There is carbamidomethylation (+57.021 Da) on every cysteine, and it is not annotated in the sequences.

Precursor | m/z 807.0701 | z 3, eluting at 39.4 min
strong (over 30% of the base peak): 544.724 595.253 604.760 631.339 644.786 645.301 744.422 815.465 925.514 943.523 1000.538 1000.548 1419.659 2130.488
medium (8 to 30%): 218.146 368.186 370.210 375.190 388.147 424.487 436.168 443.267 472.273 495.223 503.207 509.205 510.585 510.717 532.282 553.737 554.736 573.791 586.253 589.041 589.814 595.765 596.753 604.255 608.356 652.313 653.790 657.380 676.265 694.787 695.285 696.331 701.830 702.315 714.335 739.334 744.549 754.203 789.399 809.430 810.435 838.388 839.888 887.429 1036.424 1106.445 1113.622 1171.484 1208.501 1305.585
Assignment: TNDTAGDGTTTATVLGQAIVQEGAK, probability 90%
Bond coverage: 10 of 24
Source protein: Chaperonin GroEL (groEL, P0CB35)
Organism: Brucella abortus
Residues whose order the peaks leave open: T1-A5, G6-A12, T13-V14, Q21-G23, A24-K25
Labelled peaks: 744.42: y7, 631.34: y6, 925.51: y9-18, 1000.54: y10, 1419.66: b15, 943.52: y9, 815.47: y8, 657.38: y13^2, 1113.62: y11, 1106.45: b12, 532.28: y5, 503.21: b5, 218.15: y2, 472.27: y9^2, 370.21: internal LGQA

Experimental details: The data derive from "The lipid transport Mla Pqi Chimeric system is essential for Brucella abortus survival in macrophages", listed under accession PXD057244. The material is from Brucella abortus. Sample conditions: material: cell lysate; extract: Strep-tag affinity pull-down of MpcA (MagStrep XT beads). Digested with trypsin. The measurements were made on timsTOF Pro.